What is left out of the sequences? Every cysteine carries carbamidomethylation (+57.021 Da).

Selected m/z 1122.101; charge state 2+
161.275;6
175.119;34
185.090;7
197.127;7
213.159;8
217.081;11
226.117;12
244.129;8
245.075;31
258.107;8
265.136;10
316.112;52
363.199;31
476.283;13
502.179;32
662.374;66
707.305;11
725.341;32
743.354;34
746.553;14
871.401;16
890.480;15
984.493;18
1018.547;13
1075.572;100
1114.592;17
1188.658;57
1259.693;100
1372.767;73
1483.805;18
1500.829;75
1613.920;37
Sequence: DEAADKLQLALGQLDSVISTR (very high)
Cleavages seen: 15 of 20; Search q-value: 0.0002; Measured neutral mass: 2242.187 Da
Interpreted peaks: y1 (175.119) | int. VI (213.159) | a2 (217.081) | int. DK (244.129) | b2 (245.075) | int. AAD (258.107) | b3 (316.112) | y3 (363.199) | y4 (476.283) | b5 (502.179) | y6 (662.374) | b7-H2O (725.341) | b7 (743.354) | b8 (871.401) | y8 (890.480) | b9 (984.493) | y9 (1018.547) | y10 (1075.572) | y11 (1188.658) | y12 (1259.693) | y13 (1372.767) | y14-NH3 (1483.805) | y14 (1500.829) | y15 (1613.920)

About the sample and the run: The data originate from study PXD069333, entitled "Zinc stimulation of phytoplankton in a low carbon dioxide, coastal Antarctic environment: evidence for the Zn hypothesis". Sample details: organism: marine phytoplankton community (marine metagenome); material: seawater particulate biomass on GFF filter; setting: coastal Antarctic surface ocean, shipboard incubation. Digestion protease: trypsin. Data were collected on Orbitrap Fusion.